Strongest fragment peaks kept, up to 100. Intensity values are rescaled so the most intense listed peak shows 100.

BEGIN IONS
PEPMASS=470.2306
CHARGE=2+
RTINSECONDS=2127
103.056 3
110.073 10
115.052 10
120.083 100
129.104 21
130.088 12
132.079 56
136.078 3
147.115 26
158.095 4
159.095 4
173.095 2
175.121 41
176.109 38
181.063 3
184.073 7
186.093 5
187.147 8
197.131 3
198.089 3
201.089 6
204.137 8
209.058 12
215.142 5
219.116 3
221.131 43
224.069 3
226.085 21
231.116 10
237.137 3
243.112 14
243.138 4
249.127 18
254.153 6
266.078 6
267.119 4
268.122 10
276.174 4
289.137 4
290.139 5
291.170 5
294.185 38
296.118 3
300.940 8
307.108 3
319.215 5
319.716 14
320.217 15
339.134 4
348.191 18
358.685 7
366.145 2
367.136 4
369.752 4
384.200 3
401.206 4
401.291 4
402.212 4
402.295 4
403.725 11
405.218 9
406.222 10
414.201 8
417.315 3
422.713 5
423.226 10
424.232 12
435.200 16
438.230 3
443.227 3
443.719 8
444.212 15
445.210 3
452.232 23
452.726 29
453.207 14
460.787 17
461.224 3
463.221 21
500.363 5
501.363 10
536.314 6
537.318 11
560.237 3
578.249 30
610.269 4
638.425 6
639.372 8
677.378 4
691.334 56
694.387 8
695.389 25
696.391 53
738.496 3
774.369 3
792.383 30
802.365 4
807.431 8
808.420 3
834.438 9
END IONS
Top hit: FTLDDGSGK - 0.99
Modifications: none; Chemical formula: C40H62N10O16; Bond coverage: 8 of 8; Measured neutral mass: 938.447 Da
Annotation: {"y1": 147.115, "y2": 204.137, "y3": 291.170, "y4": 348.191, "y5": 463.221, "y6": 578.249, "y7": 691.334, "y8": 792.383, "b2": 249.127, "y1-H2O": 129.104, "y1-NH3": 130.088, "y5-H2O": 445.210, "y6-H2O": 560.237, "y8-H2O": 774.369, "b2-H2O": 231.116, "a2": 221.131, "p-H2O++": 461.224, "immonium F": 120.083}

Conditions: Sample conditions: material: bacterial cells; medium: meat simulation medium; time: exponential growth phase. The proteins were cleaved with trypsin. Instrument: Q Exactive HF-X (fragmentation by HCD).